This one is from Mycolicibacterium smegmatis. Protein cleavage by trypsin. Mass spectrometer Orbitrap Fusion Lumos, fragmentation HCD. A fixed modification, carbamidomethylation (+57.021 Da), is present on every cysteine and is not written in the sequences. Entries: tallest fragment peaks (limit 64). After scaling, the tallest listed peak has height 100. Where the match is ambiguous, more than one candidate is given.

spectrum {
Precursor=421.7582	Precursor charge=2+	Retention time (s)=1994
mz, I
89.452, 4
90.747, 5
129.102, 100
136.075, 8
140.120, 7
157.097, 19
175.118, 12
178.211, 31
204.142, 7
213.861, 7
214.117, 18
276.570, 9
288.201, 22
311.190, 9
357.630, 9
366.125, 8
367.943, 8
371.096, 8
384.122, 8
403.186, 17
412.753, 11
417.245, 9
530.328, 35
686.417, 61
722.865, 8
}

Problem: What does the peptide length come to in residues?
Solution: Residues: 8.

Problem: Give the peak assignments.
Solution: y1 +R (175.118); y2 +L (288.201); y3 +E (417.245); y4 +I (530.328); y6 +GV (686.417); b2 +GV (157.097); b3 +G (214.117); a2 (129.102); parent-H2O++ (412.753)

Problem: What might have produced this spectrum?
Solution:
#1 GVGVIELR [99%]

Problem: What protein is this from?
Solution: Putative ligase MSMEG_5435/MSMEI_5285 (MSMEG_5435, A0R3D6), residues 385 to 392.

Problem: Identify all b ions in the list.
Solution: b2 and b3.